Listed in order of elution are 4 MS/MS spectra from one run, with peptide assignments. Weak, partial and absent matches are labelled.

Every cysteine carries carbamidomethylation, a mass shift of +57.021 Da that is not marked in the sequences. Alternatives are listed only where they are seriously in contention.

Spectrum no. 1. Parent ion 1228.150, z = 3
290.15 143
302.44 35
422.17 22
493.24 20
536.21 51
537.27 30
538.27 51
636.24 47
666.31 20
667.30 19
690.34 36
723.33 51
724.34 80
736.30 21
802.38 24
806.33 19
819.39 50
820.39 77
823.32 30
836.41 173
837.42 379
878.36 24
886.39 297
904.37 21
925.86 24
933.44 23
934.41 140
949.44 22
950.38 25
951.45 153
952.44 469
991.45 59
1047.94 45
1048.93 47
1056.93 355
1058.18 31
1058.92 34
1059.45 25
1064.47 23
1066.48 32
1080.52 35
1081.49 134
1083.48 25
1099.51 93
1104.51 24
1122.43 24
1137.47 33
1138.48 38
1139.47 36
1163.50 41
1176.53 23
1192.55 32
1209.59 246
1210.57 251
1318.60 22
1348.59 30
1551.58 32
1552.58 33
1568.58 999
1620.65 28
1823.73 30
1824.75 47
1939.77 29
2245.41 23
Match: unknown

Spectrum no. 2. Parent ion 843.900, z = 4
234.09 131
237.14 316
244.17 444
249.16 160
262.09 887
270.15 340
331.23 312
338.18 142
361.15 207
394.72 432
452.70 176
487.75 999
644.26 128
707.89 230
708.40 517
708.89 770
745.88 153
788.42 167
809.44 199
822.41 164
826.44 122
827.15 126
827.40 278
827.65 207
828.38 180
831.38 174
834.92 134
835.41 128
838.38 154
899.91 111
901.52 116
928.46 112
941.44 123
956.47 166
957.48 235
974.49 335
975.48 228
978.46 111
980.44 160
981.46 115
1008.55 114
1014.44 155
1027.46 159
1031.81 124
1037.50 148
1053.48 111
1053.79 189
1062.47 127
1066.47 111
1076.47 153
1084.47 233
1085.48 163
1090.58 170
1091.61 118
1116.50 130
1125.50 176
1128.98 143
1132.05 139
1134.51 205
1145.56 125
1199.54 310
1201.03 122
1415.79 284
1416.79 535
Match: no peptide assigned

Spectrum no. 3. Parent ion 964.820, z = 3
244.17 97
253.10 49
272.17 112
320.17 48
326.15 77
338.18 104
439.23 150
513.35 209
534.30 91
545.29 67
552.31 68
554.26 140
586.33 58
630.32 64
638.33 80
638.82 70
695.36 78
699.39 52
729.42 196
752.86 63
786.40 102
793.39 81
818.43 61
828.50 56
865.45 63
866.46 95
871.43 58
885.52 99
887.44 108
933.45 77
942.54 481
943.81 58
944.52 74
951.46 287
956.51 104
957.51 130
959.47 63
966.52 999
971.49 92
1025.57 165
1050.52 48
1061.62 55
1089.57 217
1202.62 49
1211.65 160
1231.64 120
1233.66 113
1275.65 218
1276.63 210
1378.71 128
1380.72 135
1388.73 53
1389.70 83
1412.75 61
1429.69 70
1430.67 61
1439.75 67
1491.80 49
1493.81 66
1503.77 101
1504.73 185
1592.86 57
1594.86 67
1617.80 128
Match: KLMEQYGTPNNIDIWM[+15.9949]GGVSEPLKR (99%)
Chemical formula: C127H202N34O39S2
Explained intensity: 47%
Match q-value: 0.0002
Protein's organism: Homo sapiens
Peak annotations:
| m/z | ion |
|---|---|
| 942.54 | y9 |
| 951.46 | b8 |
| 1275.65 | y11 |
| 1089.57 | y10 |
| 513.35 | y4 |
| 729.42 | y6 |
| 1504.73 | b13 |
| 1025.57 | y10-64 |
| 1211.65 | y11-64 |
| 439.23 | internal-PNNI |
| 554.26 | internal-PNNID |
| 1617.80 | b14 |
| 1503.77 | y13 |
| 885.52 | y8 |
| 971.49 | y17^2 |
| 1389.70 | b12 |
| 793.39 | b6 |
| 638.33 | y11^2 |
| 326.15 | internal-PNN |
| 933.45 | b8-18 |
| 545.29 | y10^2 |
| 630.32 | b5 |
| 752.86 | b13^2 |
| 828.50 | y7 |
| 1388.73 | y12 |
| 1050.52 | y19^2 |

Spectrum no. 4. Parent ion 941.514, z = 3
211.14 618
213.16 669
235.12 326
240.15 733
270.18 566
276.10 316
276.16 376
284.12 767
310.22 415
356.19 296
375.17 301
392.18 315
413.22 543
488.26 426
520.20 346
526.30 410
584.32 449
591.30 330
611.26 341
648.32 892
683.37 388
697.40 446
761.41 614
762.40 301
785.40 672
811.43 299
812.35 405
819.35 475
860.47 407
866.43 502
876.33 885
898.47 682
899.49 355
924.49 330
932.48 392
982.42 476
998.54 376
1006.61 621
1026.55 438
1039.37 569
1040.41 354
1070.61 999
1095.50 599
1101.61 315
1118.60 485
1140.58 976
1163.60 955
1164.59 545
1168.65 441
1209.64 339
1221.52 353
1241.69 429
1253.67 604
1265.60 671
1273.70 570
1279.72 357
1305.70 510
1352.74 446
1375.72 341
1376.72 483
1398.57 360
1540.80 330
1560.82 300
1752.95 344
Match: IVGAM[+15.9949]VQIITYRDYLPLVLGPTAM[+15.9949]R (90%)
Chemical formula: C128H212N32O35S2
Explained intensity: 29%
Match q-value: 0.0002
Protein's organism: Homo sapiens
Peak annotations:
| m/z | ion |
|---|---|
| 1070.61 | y10 |
| 648.32 | y6 |
| 213.16 | b2 |
| 1006.61 | y10-64 |
| 761.41 | y7 |
| 1273.70 | y23-64^2 |
| 270.18 | b3 |
| 1305.70 | y23^2 |
| 584.32 | y6-64 |
| 697.40 | y7-64 |
| 488.26 | b5 |
| 310.22 | internal-PLV |
| 860.47 | y8 |
| 1752.95 | b15 |
| 591.30 | y5 |
| 276.10 | internal-GAM[+15.9949] |
| 392.18 | internal-DYL |
| 375.17 | internal-M[+15.9949]VQ |

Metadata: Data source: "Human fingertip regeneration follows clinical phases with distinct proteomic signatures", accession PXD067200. Sample organism: Homo sapiens. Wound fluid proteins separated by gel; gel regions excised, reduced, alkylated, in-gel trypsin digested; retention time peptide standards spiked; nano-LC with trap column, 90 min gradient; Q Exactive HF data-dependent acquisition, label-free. Recorded for this sample: material: wound fluid; clinical group: fingertip amputation wound; treatment: silicone finger cap. Enzymatic digestion was performed using trypsin. The spectra were recorded on Q Exactive HF.